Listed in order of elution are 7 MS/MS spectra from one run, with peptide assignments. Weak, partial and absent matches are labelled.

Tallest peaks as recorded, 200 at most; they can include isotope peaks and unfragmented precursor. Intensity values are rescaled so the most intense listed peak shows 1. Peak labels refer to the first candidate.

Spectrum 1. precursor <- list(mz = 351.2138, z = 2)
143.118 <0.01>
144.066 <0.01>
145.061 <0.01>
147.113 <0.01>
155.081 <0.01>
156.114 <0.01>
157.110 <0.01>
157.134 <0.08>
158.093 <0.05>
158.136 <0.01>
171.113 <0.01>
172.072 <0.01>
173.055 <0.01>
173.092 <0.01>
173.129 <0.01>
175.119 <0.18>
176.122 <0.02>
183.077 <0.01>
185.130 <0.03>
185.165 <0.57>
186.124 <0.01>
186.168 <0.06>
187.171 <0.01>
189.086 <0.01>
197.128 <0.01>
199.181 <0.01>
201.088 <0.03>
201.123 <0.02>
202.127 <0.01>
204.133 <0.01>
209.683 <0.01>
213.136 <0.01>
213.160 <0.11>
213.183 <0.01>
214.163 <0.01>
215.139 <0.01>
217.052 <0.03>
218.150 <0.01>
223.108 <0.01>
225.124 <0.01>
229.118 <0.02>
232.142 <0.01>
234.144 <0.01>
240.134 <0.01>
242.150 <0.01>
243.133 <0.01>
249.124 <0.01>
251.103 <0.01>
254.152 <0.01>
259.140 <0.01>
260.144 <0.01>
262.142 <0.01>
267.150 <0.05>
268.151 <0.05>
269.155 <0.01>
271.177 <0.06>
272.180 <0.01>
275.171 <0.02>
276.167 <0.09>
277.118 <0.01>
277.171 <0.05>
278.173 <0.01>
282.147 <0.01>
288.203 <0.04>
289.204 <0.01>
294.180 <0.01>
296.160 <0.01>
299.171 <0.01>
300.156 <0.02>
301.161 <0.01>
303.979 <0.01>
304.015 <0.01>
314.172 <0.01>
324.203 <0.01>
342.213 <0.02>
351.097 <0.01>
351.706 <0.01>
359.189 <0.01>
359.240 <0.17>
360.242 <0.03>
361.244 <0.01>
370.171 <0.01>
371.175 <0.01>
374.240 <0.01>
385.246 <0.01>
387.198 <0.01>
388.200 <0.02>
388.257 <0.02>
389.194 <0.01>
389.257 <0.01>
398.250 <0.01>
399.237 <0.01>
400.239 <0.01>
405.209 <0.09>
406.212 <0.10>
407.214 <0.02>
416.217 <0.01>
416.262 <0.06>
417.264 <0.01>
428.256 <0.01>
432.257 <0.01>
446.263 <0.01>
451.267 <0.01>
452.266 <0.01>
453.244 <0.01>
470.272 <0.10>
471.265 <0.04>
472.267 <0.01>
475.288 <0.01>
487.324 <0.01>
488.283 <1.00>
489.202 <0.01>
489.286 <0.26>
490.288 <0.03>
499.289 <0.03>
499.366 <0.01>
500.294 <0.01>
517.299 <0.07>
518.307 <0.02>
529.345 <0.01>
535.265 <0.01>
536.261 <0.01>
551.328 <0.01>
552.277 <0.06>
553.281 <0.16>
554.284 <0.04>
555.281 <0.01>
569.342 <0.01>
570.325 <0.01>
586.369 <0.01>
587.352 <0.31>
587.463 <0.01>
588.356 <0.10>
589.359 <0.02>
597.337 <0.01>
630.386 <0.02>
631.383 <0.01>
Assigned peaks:
157.13: a2
517.30: y5
185.13: b2
499.29: y5-H2O
275.17: y3
388.26: y4
201.12: y2-NH3
342.21: p-H2O^2
518.31: y5 iso1
630.39: y6
147.11: y1
314.17: b3
218.15: y2
296.16: b3-H2O
500.29: y5-H2O iso1
389.26: y4 iso1
158.14: a2 iso1
202.13: y2-NH3 iso1
Peptide matches:
#1 ALELGAK | 0.80
#2 ALEGALK | 0.05
More than one sequence is compatible with the scan.

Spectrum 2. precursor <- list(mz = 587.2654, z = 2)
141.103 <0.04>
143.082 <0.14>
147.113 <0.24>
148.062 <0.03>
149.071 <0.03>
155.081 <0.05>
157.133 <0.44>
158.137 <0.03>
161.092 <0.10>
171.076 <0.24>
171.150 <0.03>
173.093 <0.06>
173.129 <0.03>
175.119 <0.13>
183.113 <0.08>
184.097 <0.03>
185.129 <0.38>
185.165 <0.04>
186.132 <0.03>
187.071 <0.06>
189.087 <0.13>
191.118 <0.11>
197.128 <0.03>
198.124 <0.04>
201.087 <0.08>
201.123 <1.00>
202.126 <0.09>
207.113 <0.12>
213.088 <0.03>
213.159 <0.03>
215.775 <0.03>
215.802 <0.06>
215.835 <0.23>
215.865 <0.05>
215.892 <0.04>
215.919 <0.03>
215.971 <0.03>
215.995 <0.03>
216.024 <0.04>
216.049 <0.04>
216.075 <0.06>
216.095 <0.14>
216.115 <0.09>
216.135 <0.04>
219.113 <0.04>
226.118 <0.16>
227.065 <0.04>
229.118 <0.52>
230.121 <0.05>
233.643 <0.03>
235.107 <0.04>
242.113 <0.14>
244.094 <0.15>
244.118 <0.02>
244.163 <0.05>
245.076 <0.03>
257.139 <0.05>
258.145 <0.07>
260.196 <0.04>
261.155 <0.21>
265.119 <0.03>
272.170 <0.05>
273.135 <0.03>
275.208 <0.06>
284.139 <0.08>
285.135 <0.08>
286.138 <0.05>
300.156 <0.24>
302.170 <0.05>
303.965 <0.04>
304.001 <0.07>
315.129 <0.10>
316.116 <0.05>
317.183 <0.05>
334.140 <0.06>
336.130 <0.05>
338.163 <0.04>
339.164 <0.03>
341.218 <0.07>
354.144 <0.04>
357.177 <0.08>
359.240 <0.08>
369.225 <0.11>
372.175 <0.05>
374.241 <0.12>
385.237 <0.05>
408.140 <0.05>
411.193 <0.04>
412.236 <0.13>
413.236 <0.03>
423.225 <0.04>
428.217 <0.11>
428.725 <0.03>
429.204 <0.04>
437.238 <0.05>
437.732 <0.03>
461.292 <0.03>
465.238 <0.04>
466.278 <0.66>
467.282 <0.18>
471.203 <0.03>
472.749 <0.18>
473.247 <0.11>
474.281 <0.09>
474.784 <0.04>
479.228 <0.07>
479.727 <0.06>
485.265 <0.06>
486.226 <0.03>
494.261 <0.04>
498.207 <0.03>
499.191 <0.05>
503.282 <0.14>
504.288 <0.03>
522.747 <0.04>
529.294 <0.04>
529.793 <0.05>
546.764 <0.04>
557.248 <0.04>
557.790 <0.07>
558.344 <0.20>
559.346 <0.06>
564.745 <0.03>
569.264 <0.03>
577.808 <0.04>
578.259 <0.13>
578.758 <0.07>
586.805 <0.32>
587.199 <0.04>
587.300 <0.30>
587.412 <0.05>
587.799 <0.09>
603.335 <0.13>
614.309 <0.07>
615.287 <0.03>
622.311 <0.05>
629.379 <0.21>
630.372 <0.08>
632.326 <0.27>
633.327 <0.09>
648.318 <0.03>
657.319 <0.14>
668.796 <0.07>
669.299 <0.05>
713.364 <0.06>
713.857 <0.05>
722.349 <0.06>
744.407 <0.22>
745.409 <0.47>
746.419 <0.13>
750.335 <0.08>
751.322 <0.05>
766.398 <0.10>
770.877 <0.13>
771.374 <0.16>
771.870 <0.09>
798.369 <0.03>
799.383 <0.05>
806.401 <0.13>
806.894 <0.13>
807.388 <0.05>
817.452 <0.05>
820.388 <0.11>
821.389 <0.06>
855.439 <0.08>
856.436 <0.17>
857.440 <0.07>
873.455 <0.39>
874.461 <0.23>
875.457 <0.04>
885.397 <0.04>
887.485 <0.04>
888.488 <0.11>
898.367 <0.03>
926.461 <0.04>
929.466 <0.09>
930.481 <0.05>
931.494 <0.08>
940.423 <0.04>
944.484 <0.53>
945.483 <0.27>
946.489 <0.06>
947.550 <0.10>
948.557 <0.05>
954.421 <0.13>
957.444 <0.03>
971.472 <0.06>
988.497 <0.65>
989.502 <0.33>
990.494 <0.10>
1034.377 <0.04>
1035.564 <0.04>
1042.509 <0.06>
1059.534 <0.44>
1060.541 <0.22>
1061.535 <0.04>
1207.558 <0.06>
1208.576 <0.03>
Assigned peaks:
147.11: y1
657.32: y5
578.26: p-H2O^2
189.09: a2
820.39: y6
578.76: p-H2O^2 iso1
479.23: y7^2
258.15: y2-H2O
479.73: y7^2 iso1
821.39: y6 iso1
336.13: b3-H2O
499.19: b4-H2O
354.14: b3
940.42: y7-NH3
522.75: y8^2
423.23: y3
957.44: y7
898.37: b7
Peptide matches:
#1 ESHYFSFEK | 0.90
Further peaks fit a co-eluting peptide: DLAEDAPWKK (2+, m/z 586.80): b2 229.12, y2 275.21, b3 300.16, y4 558.34, y5 629.38, y6 744.41, y8 944.48

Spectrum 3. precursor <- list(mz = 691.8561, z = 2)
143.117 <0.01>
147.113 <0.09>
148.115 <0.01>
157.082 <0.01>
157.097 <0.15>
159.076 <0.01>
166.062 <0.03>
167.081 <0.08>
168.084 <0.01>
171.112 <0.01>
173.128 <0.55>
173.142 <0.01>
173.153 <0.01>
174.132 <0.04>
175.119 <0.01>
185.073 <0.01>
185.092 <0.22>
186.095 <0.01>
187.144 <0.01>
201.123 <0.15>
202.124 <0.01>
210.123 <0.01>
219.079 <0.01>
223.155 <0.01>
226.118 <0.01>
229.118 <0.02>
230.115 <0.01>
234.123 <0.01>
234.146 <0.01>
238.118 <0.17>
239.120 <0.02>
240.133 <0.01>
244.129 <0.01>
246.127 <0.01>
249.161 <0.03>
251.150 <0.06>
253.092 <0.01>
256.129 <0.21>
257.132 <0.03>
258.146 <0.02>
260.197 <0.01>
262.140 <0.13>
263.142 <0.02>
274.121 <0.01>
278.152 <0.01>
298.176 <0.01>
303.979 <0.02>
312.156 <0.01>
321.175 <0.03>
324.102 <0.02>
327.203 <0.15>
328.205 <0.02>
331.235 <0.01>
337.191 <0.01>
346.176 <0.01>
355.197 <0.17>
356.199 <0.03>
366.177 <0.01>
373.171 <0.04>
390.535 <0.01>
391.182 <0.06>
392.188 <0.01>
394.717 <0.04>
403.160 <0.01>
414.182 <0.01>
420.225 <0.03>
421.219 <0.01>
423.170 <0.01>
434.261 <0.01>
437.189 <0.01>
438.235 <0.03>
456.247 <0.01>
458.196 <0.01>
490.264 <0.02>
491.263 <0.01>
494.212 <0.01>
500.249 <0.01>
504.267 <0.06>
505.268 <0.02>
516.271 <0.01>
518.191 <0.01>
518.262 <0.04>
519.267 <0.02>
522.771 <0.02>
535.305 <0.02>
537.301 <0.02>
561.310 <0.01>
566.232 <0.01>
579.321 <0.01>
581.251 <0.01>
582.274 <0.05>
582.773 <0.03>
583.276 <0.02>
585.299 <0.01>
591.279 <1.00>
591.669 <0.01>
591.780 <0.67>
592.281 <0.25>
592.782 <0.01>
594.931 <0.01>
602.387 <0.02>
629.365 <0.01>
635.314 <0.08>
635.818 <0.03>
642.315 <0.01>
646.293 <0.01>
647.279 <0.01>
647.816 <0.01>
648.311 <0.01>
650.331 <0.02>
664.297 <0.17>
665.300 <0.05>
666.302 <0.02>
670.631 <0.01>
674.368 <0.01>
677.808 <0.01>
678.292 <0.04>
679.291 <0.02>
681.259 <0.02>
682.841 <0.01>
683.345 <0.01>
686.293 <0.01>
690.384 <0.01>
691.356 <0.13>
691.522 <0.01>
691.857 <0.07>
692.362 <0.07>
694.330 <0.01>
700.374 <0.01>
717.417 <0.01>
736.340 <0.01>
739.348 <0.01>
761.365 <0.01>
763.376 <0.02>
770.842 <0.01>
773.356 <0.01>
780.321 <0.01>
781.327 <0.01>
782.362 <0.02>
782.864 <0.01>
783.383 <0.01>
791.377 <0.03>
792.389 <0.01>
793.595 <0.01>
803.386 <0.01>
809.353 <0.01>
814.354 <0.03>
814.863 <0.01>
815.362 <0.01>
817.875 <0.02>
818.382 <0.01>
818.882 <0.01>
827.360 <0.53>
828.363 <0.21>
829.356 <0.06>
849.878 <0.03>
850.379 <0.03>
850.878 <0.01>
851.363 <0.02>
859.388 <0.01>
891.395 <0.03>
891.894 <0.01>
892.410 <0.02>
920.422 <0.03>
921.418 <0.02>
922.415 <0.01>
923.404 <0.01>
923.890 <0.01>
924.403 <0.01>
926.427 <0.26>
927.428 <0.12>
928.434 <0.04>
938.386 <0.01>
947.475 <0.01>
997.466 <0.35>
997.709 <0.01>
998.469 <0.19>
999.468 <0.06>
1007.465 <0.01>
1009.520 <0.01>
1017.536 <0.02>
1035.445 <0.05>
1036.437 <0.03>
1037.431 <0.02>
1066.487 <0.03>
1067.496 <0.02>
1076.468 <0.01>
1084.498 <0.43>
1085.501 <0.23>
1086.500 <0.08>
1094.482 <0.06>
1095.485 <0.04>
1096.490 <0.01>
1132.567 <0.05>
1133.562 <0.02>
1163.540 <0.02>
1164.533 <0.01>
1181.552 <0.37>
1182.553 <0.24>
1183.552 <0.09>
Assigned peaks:
147.11: y1
635.31: y10^2
691.86: p^2
692.36: p^2 iso1
251.15: b2
1132.57: y9
635.82: y10^2 iso1
1133.56: y9 iso1
1017.54: y8
602.39: y5
223.16: a2
260.20: y2
781.33: b6
366.18: b3
148.12: y1 iso1
717.42: y6
Peptide matches:
#1 IHDNWDLTQLK | 0.90
Further peaks fit a co-eluting peptide: SLPSAVYC(cam)IEDK (2+, m/z 691.34): b2 201.12, y2 262.14, b3 298.18, y3 391.18, b5 456.25, y4 504.27, y5 664.30, y6 827.36, y7 926.43, y8 997.47, y9 1084.50, y10 1181.55

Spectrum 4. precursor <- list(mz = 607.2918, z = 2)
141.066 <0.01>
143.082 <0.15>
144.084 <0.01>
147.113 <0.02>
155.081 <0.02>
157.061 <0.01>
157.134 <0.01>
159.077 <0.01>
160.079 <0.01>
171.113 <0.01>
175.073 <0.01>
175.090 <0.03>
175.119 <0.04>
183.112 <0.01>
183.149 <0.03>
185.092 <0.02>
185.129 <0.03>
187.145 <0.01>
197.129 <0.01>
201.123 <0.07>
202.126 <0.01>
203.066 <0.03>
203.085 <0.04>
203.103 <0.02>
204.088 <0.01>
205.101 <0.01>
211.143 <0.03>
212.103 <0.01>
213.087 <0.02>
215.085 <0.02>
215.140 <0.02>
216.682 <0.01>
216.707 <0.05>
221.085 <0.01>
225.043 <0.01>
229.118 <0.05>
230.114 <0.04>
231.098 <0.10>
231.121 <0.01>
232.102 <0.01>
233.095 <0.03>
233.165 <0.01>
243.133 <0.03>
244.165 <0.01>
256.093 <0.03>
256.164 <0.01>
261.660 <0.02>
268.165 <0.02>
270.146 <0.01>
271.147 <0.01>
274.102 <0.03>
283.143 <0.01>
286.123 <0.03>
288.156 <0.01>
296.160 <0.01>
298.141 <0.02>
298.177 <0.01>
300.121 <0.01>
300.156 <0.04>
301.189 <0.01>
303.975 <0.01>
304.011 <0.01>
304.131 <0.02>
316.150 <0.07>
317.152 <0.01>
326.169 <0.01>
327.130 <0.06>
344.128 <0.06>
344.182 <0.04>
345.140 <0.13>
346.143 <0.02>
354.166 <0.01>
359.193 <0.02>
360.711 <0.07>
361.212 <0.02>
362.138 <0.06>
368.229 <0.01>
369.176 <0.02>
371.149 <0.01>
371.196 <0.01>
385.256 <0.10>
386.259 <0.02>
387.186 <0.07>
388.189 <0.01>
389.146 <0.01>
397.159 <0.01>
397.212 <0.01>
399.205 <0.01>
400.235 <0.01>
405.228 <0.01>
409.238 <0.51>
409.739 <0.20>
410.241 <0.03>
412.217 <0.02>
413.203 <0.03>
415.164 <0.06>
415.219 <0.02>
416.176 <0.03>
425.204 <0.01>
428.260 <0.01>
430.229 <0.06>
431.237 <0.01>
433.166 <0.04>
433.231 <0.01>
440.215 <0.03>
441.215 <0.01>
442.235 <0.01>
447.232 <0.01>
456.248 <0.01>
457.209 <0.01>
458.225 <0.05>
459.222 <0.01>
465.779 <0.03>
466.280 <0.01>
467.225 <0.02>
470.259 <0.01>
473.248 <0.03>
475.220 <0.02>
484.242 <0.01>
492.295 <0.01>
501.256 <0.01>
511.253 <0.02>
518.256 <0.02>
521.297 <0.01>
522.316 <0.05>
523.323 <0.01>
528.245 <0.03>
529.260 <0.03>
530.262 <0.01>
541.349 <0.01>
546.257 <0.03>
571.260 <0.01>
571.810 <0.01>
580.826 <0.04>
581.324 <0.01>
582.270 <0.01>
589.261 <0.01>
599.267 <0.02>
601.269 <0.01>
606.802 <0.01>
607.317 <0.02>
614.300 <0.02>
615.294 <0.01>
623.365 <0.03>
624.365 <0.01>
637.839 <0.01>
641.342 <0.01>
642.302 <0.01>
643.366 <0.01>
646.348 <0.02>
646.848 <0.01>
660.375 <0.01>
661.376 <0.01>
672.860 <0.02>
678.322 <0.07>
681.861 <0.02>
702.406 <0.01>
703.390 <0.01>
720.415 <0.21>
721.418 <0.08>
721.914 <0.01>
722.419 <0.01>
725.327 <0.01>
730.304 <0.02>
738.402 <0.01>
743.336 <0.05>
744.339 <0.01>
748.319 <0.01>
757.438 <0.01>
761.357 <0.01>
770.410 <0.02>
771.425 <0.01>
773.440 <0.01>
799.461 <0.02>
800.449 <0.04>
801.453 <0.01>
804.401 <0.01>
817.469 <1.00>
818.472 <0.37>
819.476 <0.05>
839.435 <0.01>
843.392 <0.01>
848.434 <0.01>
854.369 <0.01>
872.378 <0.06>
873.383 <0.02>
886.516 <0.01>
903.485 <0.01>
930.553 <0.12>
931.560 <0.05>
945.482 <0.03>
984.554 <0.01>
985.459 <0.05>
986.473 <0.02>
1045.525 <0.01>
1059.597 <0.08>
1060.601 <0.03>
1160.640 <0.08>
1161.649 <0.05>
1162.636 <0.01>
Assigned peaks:
201.12: a2
872.38: y6
743.34: y5
985.46: y7
229.12: b2
175.12: y1
873.38: y6 iso1
614.30: y4
467.23: y3
744.34: y5 iso1
854.37: y6-H2O
725.33: y5-H2O
202.13: a2 iso1
Peptide matches:
#1 EVLEEFYER | 0.90
Further peaks fit a co-eluting peptide: AASDIAMTELPPTHPIR (3+, m/z 607.32): b2 143.08, b3 230.11, b4 345.14, y3 385.26, b5 458.23, y4 522.32, b6 529.26, y5 623.37, y6 720.42, y7 817.47, y8 930.55, y9 1059.60, y10 1160.64

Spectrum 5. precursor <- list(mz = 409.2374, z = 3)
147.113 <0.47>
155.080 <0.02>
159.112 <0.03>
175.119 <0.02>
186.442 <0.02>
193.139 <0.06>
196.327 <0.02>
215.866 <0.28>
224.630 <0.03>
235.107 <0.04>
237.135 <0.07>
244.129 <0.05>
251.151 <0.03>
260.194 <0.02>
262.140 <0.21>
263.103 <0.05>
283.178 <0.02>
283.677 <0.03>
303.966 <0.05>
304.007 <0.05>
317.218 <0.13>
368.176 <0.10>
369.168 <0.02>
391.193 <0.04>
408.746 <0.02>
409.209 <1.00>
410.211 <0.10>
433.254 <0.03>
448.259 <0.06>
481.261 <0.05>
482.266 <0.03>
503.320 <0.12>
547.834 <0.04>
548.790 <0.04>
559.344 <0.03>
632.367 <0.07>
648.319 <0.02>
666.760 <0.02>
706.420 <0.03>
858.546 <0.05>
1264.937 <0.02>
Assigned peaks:
147.11: y1
317.22: y3
503.32: y5
368.18: b3
237.14: VH internal
632.37: y6
858.55: y8
244.13: SVG internal
481.26: b4
547.83: y10^2
251.15: HL internal
159.11: y3^2
482.27: b4 iso1
260.19: y2
Peptide matches:
#1 MVHLLESVGLK | 0.99

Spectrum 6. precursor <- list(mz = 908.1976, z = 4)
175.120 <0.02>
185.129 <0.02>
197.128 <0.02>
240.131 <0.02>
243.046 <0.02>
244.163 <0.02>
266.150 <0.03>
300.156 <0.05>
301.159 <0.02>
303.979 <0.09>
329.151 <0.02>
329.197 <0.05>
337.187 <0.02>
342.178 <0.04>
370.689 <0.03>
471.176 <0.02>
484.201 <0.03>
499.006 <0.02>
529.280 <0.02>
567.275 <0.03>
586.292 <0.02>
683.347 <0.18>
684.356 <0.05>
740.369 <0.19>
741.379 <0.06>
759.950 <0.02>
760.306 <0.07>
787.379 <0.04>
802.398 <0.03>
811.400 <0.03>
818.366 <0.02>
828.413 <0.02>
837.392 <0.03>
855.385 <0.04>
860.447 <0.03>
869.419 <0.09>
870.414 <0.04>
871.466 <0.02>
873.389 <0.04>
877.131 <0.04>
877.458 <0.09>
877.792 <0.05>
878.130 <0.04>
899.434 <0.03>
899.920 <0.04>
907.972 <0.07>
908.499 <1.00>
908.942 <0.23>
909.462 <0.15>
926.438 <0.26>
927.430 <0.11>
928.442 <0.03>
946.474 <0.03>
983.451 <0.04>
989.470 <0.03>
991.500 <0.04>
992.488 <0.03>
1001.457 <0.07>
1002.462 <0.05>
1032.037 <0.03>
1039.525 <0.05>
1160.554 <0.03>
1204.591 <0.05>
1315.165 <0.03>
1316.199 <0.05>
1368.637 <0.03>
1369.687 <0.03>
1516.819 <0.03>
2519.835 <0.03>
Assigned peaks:
926.44: y10
740.37: y8
683.35: y7
869.42: y9
760.31: b7
1001.46: b10
741.38: y8 iso1
329.20: y3
684.36: y7 iso1
1039.53: y11
300.16: LGE internal
1002.46: b10 iso1
877.13: y27^3
873.39: b8
342.18: y7^2
855.39: b8-H2O
983.45: b10-H2O
1032.04: y21^2
1315.17: y27^2
266.15: APP internal
946.47: y19-NH3^2
370.69: y8^2
175.12: y1
337.19: APPA internal
586.29: y6
471.18: b4-H2O
197.13: PV internal
529.28: y5
185.13: AI internal
Peptide matches:
#1 EEETEAAIGAPPAATEGPETKPVLMALGEGPGAEGPR | 0.90

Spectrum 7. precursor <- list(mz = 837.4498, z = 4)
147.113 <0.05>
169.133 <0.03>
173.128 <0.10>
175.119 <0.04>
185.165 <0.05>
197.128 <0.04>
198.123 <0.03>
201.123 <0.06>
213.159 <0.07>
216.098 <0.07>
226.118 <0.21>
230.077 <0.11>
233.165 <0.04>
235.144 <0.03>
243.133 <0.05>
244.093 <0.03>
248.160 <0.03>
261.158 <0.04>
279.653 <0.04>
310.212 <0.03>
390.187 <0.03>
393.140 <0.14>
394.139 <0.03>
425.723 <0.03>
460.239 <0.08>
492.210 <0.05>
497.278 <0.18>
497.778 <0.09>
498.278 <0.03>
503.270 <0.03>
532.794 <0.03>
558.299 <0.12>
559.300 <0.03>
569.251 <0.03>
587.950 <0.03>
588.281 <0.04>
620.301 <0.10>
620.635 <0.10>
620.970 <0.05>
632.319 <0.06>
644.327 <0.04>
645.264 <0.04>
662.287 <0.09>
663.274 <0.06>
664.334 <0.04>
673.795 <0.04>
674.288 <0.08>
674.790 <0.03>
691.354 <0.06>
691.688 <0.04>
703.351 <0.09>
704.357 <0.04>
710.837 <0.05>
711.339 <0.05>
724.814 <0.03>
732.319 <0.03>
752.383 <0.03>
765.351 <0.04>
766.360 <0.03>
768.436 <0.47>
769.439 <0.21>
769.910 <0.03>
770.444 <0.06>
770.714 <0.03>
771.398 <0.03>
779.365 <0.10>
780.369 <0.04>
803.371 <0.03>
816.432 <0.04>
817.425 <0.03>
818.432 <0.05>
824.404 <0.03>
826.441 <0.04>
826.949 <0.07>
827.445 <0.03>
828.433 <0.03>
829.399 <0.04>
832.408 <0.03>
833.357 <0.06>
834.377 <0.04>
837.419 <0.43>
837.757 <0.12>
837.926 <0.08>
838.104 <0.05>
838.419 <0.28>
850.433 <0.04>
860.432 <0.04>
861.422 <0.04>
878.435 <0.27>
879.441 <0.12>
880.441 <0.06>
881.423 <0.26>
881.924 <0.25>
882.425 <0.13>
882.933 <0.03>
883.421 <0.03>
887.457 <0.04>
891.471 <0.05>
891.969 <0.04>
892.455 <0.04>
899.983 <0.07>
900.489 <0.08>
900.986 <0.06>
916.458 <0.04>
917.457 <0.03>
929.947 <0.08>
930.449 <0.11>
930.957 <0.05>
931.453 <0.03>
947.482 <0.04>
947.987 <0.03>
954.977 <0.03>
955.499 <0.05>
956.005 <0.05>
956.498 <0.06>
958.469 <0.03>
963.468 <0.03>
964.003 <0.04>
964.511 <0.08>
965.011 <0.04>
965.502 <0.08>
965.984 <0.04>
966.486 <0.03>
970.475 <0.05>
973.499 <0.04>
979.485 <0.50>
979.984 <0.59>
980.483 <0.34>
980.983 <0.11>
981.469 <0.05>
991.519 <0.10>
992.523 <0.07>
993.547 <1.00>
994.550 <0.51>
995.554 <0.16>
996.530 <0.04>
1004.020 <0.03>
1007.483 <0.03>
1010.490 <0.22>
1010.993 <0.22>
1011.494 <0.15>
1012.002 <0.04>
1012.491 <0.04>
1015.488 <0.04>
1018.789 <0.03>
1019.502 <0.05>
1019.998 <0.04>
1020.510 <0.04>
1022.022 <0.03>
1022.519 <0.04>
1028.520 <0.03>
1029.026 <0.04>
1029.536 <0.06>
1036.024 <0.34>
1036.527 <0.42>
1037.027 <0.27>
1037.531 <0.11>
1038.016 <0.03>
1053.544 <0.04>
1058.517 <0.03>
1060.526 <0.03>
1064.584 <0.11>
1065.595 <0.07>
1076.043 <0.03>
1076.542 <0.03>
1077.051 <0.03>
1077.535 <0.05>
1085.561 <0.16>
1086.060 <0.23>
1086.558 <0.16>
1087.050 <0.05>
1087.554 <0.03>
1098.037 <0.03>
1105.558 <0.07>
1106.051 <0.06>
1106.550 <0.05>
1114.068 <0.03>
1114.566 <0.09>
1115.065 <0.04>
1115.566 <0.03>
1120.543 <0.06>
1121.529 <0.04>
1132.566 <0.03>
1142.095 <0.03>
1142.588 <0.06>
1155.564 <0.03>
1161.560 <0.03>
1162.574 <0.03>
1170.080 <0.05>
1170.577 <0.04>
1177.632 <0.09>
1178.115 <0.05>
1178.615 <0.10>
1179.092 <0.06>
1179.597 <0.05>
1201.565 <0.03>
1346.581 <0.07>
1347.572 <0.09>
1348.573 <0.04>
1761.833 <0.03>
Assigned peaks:
993.55: y9
979.98: b18^2 iso1
994.55: y9 iso1
979.49: b18^2
768.44: y7
1036.53: b19^2 iso1
1036.02: b19^2
980.48: b18^2 iso2
1037.03: b19^2 iso2
881.42: b16^2
881.92: b16^2 iso1
1086.06: b20^2 iso1
226.12: PQ internal
769.44: y7 iso1
497.28: y9^2
1085.56: b20^2
1086.56: b20^2 iso2
995.55: y9 iso2
882.43: b16^2 iso2
558.30: y5
1037.53: b19^2 iso3
1064.58: y10
930.45: b17^2 iso1
980.98: b18^2 iso3
620.64: b17^3 iso1
620.30: b17^3
497.78: y9^2 iso1
929.95: b17^2
1065.60: y10 iso1
213.16: VL internal
216.10: ASG internal
1142.59: b21^2 iso1
770.44: y7 iso2
185.17: VL-CO internal
620.97: b17^3 iso2
930.96: b17^2 iso2
243.13: LE internal
970.48: b18-H2O^2
175.12: y1
588.28: b16^3 iso1
197.13: PV internal
279.65: y5^2
882.93: b16^2 iso3
498.28: y9^2 iso2
1142.10: b21^2
169.13: PV-CO internal
587.95: b16^3
931.45: b17^2 iso3
532.79: y10^2
310.21: PVL internal
1761.83: b16
198.12: PQ-CO internal
559.30: y5 iso1
Peptide matches:
#1 WLEGQHLLHGLM(ox)ASGDPVLVLAPQPLPQASR | 0.90

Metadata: Sampled organism(s): Bos taurus. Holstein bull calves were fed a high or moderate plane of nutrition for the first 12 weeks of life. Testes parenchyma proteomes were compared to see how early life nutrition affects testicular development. The sample: material: testes parenchyma. Digestion of the proteins employed trypsin. How were the spectra acquired? On Q Exactive, using HCD.